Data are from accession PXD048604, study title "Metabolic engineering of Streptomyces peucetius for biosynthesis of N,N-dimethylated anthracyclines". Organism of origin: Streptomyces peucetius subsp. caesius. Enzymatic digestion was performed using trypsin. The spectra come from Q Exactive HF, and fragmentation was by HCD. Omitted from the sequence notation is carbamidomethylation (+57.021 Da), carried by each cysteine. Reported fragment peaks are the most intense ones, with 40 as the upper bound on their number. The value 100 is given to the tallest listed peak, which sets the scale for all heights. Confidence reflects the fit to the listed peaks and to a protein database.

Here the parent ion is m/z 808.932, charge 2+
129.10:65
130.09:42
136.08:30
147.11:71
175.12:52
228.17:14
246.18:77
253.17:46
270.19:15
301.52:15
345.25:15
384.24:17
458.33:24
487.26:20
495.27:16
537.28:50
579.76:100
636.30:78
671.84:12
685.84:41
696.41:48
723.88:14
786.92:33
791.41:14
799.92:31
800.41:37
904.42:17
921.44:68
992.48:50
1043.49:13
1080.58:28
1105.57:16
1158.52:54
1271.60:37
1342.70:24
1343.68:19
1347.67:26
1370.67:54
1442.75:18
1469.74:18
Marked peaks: y1 +R (175.12), y5 (537.28), y9 (921.44), y10 +A (992.48), y11 +I (1105.57), y13 +NQ (1347.67), b2 +LR (270.19), b3 +N (384.24), b6 +QIA (696.41), b10 (1080.58), b14 (1442.75), y9-NH3 (904.42), b2-NH3 (253.17), b4-NH3 (495.27), precursor-H2O^2 (799.92), precursor-NH3^2 (800.41)
Candidate: LRNQIAPGTEGGFTR 99%
Mods: none | Elemental formula: C69H113N23O22 | Share of listed intensity explained: 38% | Cleavages seen: 7 of 14 | Source protein: Aconitate hydratase (acnA, A0ABY6IE04) | Position in protein: 743-757 | Taxon: Streptomyces peucetius